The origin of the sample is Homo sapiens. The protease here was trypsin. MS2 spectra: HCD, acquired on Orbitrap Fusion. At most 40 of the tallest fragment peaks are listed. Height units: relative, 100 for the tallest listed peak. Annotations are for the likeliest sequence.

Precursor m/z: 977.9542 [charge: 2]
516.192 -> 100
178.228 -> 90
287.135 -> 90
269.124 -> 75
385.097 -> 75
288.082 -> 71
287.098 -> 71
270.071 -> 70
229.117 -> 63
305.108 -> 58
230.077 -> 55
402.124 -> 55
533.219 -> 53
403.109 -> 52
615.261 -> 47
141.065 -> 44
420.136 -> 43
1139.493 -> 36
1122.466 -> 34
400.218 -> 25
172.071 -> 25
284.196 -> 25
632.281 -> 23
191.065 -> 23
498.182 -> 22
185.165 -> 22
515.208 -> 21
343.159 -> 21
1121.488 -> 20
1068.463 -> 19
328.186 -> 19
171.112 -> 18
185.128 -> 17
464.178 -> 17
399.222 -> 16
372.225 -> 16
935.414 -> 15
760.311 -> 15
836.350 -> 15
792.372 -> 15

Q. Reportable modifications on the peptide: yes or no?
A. No, there is none to report.

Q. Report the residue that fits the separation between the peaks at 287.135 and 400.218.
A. Observed 113.083, residue mass 113.084, matched to leucine or isoleucine (L/I).

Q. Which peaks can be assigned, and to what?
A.
191.065: y(2) +GD
305.108: y(3) +N
420.136: y(4) +D
533.219: y(5) +L
632.281: y(6) +V
287.135: b(3) +GTQ
400.218: b(4) +L
1068.463: b(9)
1139.493: b(10) +A
287.098: y(3)-H2O
288.082: y(3)-NH3
402.124: y(4)-H2O
403.109: y(4)-NH3
515.208: y(5)-H2O
516.192: y(5)-NH3
615.261: y(6)-NH3
141.065: b(2)-H2O
269.124: b(3)-H2O
1121.488: b(10)-H2O
1122.466: b(10)-NH3
372.225: a(4)
171.112: int. AV
172.071: int. NG
185.128: int. AL
229.117: int. LD
230.077: int. DN
284.196: int. LAV
328.186: int. VLD
343.159: int. LDN
399.222: int. AVLD
464.178: int. DNYA

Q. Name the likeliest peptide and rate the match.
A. GTQLFEDNYALAVLDNGD
Probability correct: 99%

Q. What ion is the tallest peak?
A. The m/z 516.192 peak is y(5)-NH3, meaning the last 5 residues (LDNGD), charge 1+ after loss of ammonia.

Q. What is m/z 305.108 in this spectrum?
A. The signal at m/z 305.108 corresponds to y(3), namely the last 3 residues (NGD), charge 1+.